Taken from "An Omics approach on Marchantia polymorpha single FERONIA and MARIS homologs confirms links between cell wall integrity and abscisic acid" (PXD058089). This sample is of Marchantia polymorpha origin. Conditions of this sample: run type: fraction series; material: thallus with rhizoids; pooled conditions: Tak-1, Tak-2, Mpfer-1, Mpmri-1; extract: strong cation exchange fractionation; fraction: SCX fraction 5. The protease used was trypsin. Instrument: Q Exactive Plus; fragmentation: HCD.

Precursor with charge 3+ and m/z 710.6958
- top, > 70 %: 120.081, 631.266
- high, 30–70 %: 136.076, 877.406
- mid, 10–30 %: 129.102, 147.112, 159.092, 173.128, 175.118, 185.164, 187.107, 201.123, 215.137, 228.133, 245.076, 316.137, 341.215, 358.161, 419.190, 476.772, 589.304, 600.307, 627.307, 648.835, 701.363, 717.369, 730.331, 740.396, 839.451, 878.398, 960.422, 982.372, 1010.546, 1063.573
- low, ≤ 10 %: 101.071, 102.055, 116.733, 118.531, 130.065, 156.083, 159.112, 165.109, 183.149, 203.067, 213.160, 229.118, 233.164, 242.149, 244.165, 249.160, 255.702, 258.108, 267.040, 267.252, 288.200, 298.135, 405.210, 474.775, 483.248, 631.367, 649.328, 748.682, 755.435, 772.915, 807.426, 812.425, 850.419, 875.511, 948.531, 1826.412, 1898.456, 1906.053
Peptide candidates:
- IVQNGDIVLSDVFVPDEDR - 0.99
Calculated mass: 2129.0641 Da; Mass error: +0.7 ppm; Intensity explained: 49%; Bond coverage: 10 of 18; From protein: Uncharacterized protein (AXG93_4421s1270, A0A176WGF8); Residues: 273-291; Organism: Marchantia polymorpha; Observed mass: 2129.066 Da
Peak assignments: y1 at 175.118, y3 at 419.190, y5 at 631.266, y5²⁺ at 316.137, y6 at 730.331, y7 at 877.406, b2 at 213.160, b3 at 341.215, b6 at 627.307, b7 at 740.396, b8 at 839.451, a2 at 185.164, LS-CO internal at 173.128, LS internal at 201.123, SD internal at 203.067, VQ internal at 228.133, DI internal at 229.118, DE internal at 245.076, immonium Q at 101.071, immonium E at 102.055, immonium F at 120.081